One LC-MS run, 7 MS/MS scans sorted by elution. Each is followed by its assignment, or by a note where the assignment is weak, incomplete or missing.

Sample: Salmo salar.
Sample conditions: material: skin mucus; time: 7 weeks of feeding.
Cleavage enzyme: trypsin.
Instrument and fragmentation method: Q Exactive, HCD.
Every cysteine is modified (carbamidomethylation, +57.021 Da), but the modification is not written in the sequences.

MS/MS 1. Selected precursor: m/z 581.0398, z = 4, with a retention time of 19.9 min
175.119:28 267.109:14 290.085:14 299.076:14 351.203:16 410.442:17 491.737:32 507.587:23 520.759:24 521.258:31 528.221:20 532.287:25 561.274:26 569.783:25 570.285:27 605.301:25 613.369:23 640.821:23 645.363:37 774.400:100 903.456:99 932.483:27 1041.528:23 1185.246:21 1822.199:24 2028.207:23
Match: HSADRNSTLVGAAHEELQQTR at M+1, 0.90
Mods: none | Calculated monoisotopic mass: 2319.1316 Da | Intensity explained: 68%
Annotated peaks:
y1: 175.119
internal-HE: 267.109
b9^2+: 491.737
y8^2+: 520.759
y8^2+ isotope: 521.258
y4: 532.287
b11-NH3^2+: 561.274
b11^2+: 569.783
b11^2+ isotope: 570.285
b12^2+: 605.301
b13^2+: 640.821
y5: 645.363
y6: 774.400
y7: 903.456

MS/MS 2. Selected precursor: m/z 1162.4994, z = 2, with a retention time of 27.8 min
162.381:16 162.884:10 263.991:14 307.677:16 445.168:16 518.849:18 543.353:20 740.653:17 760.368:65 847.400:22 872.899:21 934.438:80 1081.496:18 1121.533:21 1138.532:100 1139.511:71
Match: SSGSMSGGFGSSRGFSSGGGGGGGSVR at M+1, 0.60
Annotated peaks:
y10: 760.368
y11: 847.400
y12: 934.438
y13: 1081.496
y14: 1138.532

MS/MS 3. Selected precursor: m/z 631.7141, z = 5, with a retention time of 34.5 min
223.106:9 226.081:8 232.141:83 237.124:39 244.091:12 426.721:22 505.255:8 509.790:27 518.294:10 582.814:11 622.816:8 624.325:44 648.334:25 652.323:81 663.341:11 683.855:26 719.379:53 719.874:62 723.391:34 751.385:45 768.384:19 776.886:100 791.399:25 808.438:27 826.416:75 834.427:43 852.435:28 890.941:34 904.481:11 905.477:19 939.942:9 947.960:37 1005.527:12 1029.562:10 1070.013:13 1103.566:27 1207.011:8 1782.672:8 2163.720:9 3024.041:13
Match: SRGFGFVTYSGVNEVDAAMEARPHKVDGR at M+2, 0.98
Mods: none | Calculated monoisotopic mass: 3151.5258 Da | Intensity explained: 74%
Annotated peaks:
internal-NE-H2O: 226.081
y2: 232.141
internal-NE: 244.091
b8^2+: 426.721
b5: 505.255
y9^2+: 518.294
y10^2+: 582.814
a6: 624.325
y11^2+: 648.334
b6: 652.323
y12^2+: 683.855
y13^2+: 719.379
y13^2+ isotope: 719.874
a7: 723.391
b7: 751.385
y14-NH3^2+: 768.384
y14^2+: 776.886
y7: 808.438
y15^2+: 826.416
b8: 852.435
y16^2+: 890.941
y17^2+: 947.960

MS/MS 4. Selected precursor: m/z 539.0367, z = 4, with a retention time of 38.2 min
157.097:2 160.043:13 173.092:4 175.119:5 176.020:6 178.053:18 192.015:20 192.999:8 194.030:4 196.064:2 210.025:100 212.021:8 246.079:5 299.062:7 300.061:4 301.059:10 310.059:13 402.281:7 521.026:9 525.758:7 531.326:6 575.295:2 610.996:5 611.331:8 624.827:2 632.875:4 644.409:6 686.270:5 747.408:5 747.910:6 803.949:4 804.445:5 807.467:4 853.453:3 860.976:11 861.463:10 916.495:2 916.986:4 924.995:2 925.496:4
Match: ATMQNLNDRLSTYLEKVR at M+1, 0.98
Mods: none | Calculated monoisotopic mass: 2151.1106 Da | Intensity explained: 24%
Annotated peaks:
b2: 173.092
y1: 175.119
y3: 402.281
y17^4+: 521.026
y4: 531.326
y10^2+: 632.875
y5: 644.409
y12^2+: 747.408
y12^2+ isotope: 747.910
y13^2+: 803.949
y13^2+ isotope: 804.445
y6: 807.467
y14^2+: 860.976
y15-NH3^2+: 916.495
y15^2+: 924.995
y15^2+ isotope: 925.496

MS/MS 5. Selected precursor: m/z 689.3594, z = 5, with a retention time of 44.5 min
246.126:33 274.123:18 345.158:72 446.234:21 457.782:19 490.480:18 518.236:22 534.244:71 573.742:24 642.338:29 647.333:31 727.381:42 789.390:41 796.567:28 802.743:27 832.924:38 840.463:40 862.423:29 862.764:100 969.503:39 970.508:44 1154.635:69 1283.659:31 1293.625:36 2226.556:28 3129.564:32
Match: LLACIASKPGQCGRVDGYVLEGKELEFYLR at M+1, 0.55
Annotated peaks:
internal-LAC: 345.158
y10^2+: 642.338
y5: 727.381
y6: 840.463
y22^3+: 862.423
y22^3+ isotope: 862.764
y7: 969.503
y7 isotope: 970.508
y9: 1154.635
y10: 1283.659

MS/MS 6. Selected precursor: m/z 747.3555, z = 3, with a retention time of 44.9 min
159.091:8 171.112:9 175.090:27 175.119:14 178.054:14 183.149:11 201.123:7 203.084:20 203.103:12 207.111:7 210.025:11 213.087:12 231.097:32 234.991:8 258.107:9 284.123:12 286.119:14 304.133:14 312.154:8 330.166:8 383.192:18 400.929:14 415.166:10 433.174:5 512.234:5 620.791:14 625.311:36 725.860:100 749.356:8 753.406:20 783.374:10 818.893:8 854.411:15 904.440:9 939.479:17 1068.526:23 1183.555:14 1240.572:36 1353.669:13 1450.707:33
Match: MATEVAADPLGDEWKGYMVR at M+1, 0.99
Mods: none | Calculated monoisotopic mass: 2238.0449 Da | Intensity explained: 87%
Annotated peaks:
imm. W: 159.091
internal-VA: 171.112
a2: 175.090
y1: 175.119
b2: 203.084
internal-TE-CO: 203.103
internal-DP: 213.087
internal-TE: 231.097
internal-AAD: 258.107
internal-ADP: 284.123
b3-H2O: 286.119
b3: 304.133
internal-TEV-H2O: 312.154
internal-TEV: 330.166
internal-DPLG: 383.192
b4-H2O: 415.166
b4: 433.174
internal-PLGDE: 512.234
y10^2+: 620.791
y5: 625.311
y12^2+: 725.860
y6: 753.406
y13^2+: 783.374
y14^2+: 818.893
y15^2+: 854.411
y7: 939.479
y8: 1068.526
y9: 1183.555
y10: 1240.572
y11: 1353.669
y12: 1450.707

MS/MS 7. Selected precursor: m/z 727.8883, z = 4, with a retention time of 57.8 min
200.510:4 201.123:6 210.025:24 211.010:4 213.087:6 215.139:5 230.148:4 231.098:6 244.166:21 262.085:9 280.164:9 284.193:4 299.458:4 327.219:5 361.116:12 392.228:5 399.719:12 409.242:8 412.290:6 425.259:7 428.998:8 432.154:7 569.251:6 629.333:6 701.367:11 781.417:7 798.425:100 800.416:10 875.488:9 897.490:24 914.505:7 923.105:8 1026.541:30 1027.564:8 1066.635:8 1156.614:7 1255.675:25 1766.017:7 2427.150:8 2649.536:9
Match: CEAAVEALKALVPVTTEVEVPFELHR at M+1, 0.90
Mods: only the fixed ones | Calculated monoisotopic mass: 2906.5212 Da | Intensity explained: 57%
Annotated peaks:
internal-VT: 201.123
internal-TE-H2O: 213.087
internal-TE: 231.098
a2: 262.085
b3: 361.116
y6^2+: 399.719
internal-KALV: 412.290
y3: 425.259
b4: 432.154
y5: 701.367
y6: 798.425
y7: 897.490
y8: 1026.541
b11: 1156.614
b12: 1255.675